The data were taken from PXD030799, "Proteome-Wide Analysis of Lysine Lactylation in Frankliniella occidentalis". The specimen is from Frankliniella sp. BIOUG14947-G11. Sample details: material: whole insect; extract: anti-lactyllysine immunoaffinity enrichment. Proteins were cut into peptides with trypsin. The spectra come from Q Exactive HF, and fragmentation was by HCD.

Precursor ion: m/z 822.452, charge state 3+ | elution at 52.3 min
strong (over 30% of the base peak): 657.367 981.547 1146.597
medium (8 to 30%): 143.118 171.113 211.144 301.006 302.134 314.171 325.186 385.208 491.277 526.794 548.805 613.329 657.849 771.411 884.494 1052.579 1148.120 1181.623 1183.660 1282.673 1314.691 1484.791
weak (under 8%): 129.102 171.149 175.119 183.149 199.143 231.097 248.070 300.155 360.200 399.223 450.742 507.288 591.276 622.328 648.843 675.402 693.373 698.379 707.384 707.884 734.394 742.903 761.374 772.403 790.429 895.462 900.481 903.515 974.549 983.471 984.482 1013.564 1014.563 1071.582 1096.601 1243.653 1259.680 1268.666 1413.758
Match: none found
Measured neutral mass: 2464.334 Da